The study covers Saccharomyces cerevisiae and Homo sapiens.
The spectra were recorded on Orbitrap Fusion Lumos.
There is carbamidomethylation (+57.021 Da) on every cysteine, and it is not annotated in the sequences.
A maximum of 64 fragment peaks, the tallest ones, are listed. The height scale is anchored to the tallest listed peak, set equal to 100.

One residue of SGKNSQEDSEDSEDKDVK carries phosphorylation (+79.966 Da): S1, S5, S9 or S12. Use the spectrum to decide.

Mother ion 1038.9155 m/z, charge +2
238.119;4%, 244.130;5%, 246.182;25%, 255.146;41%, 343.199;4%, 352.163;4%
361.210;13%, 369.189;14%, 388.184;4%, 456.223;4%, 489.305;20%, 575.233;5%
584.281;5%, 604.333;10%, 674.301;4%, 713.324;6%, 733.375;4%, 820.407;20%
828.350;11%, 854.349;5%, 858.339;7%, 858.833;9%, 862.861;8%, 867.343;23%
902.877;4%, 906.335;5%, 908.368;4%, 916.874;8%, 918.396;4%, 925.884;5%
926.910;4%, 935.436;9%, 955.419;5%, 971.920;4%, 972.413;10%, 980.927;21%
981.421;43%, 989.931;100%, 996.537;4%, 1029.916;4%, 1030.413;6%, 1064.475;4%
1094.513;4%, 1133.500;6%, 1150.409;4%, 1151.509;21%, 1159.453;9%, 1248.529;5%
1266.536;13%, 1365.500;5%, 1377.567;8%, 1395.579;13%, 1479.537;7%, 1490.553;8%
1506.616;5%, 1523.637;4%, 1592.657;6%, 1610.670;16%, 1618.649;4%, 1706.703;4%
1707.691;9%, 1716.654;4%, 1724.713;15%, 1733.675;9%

The position is S1, as in S(ph)GKNSQEDSEDSEDKDVK. On the basis of y15++ at 862.861, y14 at 1610.670 and y15 at 1724.713, the site that fits is S1, not S5. A modification at S1 accounts for y10 at 1151.509, y14 at 1610.670 and y15 at 1724.713, whereas one at S9 does not. The ion evidence from y7 at 820.407, y10 at 1151.509 and y14 at 1610.670 matches a modified S1 and not a modification on S12.

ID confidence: 0.99
Interpreted peaks:
m/z 244.130: DK internal
m/z 246.182: y2
m/z 255.146: b3-H3PO4
m/z 343.199: y3-H2O
m/z 361.210: y3
m/z 369.189: b4-H3PO4
m/z 456.223: b5-H3PO4
m/z 489.305: y4
m/z 584.281: b6-H3PO4
m/z 604.333: y5
m/z 713.324: b7-H3PO4
m/z 733.375: y6
m/z 820.407: y7
m/z 828.350: b8-H3PO4
m/z 854.349: y15-NH3++
m/z 862.861: y15++
m/z 867.343: b16-H3PO4++
m/z 916.874: b17-H3PO4++
m/z 926.910: y16++
m/z 935.436: y8
m/z 955.419: y17++
m/z 989.931: precursor-H3PO4++
m/z 1029.916: precursor-H2O++
m/z 1030.413: precursor-NH3++
m/z 1064.475: y9
m/z 1133.500: y10-H2O
m/z 1151.509: y10
m/z 1159.453: b11-H3PO4
m/z 1248.529: y11-H2O
m/z 1266.536: y11
m/z 1377.567: y12-H2O
m/z 1395.579: y12
m/z 1490.553: b14-H3PO4
m/z 1506.616: y13-NH3
m/z 1523.637: y13
m/z 1592.657: y14-H2O
m/z 1610.670: y14
m/z 1618.649: b15-H3PO4
m/z 1706.703: y15-H2O
m/z 1707.691: y15-NH3
m/z 1724.713: y15
m/z 1733.675: b16-H3PO4